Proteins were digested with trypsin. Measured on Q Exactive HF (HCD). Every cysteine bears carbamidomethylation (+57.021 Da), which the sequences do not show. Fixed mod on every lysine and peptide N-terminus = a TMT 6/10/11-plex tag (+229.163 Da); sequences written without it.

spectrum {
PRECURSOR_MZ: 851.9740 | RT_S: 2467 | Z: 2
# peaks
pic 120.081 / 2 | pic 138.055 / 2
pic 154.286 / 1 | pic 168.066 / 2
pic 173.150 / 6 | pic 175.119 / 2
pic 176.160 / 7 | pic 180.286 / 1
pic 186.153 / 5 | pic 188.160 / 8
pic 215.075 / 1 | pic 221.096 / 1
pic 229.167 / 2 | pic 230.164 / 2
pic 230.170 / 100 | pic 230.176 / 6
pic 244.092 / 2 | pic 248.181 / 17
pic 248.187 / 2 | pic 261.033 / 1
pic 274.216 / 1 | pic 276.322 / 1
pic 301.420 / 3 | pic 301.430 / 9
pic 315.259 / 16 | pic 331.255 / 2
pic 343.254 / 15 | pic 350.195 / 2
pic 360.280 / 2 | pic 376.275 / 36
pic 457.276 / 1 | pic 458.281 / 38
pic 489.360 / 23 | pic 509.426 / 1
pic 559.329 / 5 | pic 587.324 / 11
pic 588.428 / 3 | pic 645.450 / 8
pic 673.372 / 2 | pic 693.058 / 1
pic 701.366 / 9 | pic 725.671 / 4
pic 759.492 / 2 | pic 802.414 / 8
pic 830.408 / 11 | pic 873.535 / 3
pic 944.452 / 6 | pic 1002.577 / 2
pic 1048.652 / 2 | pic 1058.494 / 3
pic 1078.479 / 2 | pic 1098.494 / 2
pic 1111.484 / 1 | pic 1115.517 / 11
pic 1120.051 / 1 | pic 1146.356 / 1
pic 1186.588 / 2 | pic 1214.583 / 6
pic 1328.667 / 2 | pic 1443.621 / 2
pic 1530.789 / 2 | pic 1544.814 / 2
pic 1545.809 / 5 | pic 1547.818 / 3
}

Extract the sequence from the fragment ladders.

The neutral mass of the precursor (m/z 851.9740, 2+) is 1701.933 Da.

In the y series, reading runs from the C-terminus and begins at water plus a proton (19.018):
y1 376.275: +357.257 = K(+229.16)
y2 489.360: +113.085 = L/I
y3 588.428: +99.068 = V
y4 645.450: +57.022 = G
y5 759.492: +114.042 = N
y6 873.535: +114.043 = N
y7 1002.577: +129.042 = E
Step from the final y ion to the whole peptide (MH+): 700.36 = an unassigned stretch

Beginning at a proton (1.007), read the b ions from the N-terminus:
b1 343.254: +342.247 = L/I with the terminal +229.16
b2 458.281: +115.027 = D
b3 587.324: +129.043 = E
b4 701.366: +114.042 = N
b5 830.408: +129.042 = E
b6 944.452: +114.044 = N
b7 1058.494: +114.042 = N
b8 1115.517: +57.023 = G
b9 1214.583: +99.066 = V
Interval from the last b ion to the full peptide (MH+ less H2O): 470.35 = possibly K(+229.16) + L/I (order not shown)

This spectrum was matched to IDENENNGVLK, which has a computed mass of 1701.930 Da. Caveat: nothing in these steps tells L from I.

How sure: 99%
Peak annotations: whole tag (230.17), int. EN (244.09), a1+ (315.26), b1+ (343.25), y1+ (376.28), b2+ (458.28), y2+ (489.36), a3+ (559.33), b3+ (587.32), y3+ (588.43), y4+ (645.45), a4+ (673.37), b4+ (701.37), y5+ (759.49), a5+ (802.41), b5+ (830.41), y6+ (873.54), b6+ (944.45), y7+ (1002.58), b7+ (1058.49), b8-NH3+ (1098.49), b8+ (1115.52), a9+ (1186.59), b9+ (1214.58)